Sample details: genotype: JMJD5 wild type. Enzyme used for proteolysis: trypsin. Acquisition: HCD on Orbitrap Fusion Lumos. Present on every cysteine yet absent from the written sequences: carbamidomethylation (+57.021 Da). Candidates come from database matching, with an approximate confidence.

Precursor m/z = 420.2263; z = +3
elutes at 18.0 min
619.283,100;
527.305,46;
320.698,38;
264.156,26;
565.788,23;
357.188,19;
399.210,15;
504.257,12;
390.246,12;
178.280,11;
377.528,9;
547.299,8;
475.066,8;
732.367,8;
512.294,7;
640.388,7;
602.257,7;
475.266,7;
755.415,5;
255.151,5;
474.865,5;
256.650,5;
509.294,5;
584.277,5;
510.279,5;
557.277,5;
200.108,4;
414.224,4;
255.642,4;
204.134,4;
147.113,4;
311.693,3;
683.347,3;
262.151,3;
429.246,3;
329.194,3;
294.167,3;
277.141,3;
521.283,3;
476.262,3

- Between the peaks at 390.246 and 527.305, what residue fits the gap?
  The spacing comes out at 137.059. That corresponds to histidine (H), residue mass 137.059.

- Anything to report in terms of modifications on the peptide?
  No, there is none to report.

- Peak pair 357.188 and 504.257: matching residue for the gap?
  Between the peaks lies a gap of 147.069, matching phenylalanine (F), for which the residue mass is 147.068.

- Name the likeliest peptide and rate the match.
  RAEFDIHRSK 99%

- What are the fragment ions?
  147.113 y1+; 255.151 y4-H2O++; 255.642 y4-NH3++; 264.156 y4++; 294.167 HR internal; 311.693 y5-H2O++; 320.698 y5++; 329.194 a3+; 357.188 b3+; 390.246 y3+; 414.224 precursor-H2O+++; 476.262 a4+; 504.257 b4+; 509.294 y4-H2O+; 510.279 y4-NH3+; 527.305 y4+; 602.257 b5-NH3+; 619.283 b5+; 640.388 y5+; 732.367 b6+; 755.415 y6+

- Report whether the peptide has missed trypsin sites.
  2 skipped, after R1 and R8.

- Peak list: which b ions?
  b3, b4, b5 and b6.

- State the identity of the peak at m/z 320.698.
  m/z 320.698 is due to y5++, that is, the last 5 residues (IHRSK), charge 2+.

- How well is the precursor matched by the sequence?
  By calculation the m/z is 420.2265, which means an error of -0.6 ppm.